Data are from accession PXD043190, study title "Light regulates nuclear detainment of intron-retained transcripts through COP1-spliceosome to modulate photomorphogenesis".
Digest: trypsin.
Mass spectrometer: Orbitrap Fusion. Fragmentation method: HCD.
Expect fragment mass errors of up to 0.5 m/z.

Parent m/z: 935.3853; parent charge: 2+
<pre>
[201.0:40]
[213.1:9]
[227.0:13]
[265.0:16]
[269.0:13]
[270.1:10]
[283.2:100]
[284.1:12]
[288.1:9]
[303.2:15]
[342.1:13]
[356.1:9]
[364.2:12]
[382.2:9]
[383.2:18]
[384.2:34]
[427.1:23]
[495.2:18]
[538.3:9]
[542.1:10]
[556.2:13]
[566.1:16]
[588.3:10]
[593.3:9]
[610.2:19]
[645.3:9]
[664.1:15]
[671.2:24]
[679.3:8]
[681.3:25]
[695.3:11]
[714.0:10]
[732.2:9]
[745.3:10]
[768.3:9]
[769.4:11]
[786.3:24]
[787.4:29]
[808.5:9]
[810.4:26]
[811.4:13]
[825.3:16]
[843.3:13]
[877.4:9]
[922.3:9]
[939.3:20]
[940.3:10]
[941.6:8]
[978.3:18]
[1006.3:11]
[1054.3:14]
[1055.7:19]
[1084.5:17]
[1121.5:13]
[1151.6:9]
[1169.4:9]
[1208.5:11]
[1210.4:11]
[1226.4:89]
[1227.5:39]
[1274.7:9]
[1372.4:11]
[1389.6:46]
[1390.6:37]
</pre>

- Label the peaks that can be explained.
  283.2 [y2] | 382.2 [y3] | 1389.6 [y12] | 213.1 [b2] | 270.1 [b3] | 384.2 [b4] | 610.2 [b6] | 681.3 [b7] | 810.4 [b8] | 939.3 [b9] | 1054.3 [b10] | 1169.4 [b11] | 1226.4 [b12] | 364.2 [y3-H2O] | 593.3 [b6-NH3] | 922.3 [b9-NH3] | 1208.5 [b12-H2O] | 1372.4 [b13-NH3] | 356.1 [a4] | 811.4 [b8 13C] | 940.3 [b9 13C] | 1227.5 [b12 13C] | 1390.6 [y12 13C]

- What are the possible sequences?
  DPGNPEAEEDDGYVVTY
Confidence: 0.99

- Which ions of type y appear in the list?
  y2, y3 and y12.

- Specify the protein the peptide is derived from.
  Probable carotenoid cleavage dioxygenase 4, chloroplastic (CCD4, O49675), residues 529 to 545; number of other genes with the same peptide: 5.

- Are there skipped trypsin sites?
  It has none.

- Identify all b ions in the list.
  b2, b3, b4, b6, b7, b8, b9, b10, b11 and b12.